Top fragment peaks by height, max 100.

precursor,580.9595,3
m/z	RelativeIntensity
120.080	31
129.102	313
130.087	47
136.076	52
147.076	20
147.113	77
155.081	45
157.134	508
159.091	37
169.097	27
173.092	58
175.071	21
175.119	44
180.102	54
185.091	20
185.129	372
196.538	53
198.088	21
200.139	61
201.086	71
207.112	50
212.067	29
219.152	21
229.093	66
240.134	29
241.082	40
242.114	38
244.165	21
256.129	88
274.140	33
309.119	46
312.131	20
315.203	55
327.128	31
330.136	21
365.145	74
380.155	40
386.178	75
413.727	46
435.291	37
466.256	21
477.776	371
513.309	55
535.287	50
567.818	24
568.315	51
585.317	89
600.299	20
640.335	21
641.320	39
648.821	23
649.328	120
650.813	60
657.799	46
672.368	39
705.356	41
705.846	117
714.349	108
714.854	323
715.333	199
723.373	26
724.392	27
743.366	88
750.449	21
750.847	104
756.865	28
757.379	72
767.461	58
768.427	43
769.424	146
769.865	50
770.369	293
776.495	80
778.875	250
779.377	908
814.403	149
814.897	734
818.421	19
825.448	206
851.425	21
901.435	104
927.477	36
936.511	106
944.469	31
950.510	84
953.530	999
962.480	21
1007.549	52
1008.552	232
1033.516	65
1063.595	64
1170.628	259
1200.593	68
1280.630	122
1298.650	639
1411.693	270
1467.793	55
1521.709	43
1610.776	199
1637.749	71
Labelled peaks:
147.11: y1
244.17: y2
767.46: y6
953.53: y7
585.32: y9++
1298.65: y10
714.35: y11++
778.88: y12++
814.40: y13++
185.13: b2
129.10: y1-H2O
130.09: y1-NH3
750.45: y6-NH3
936.51: y7-NH3
1280.63: y10-H2O
641.32: y10-NH3++
705.36: y11-H2O++
705.85: y11-NH3++
769.87: y12-H2O++
770.37: y12-NH3++
1610.78: y13-NH3
157.13: a2
159.09: immonium W
Leading candidate: LAEEETDWPNRRPK
Posterior probability: 0.99
Modifications: none
Formula: C75H117N23O25
Intensity explained: 41%
Species: Sordaria macrospora
Precursor neutral mass: 1739.857 Da

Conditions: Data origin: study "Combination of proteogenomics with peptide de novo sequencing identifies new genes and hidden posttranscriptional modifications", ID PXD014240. Material from Sordaria macrospora was analysed. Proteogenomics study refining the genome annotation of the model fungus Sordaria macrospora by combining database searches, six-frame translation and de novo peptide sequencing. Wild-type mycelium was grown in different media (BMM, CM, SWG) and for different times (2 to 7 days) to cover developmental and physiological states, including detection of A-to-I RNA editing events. Conditions of this sample: strain: R19027 (wild type); genotype: wild type; genome: PRJNA391581; material: mycelium; time: 7 days; medium: BMM liquid medium; method: trypsin digestion, pH 8. The digest was prepared with trypsin.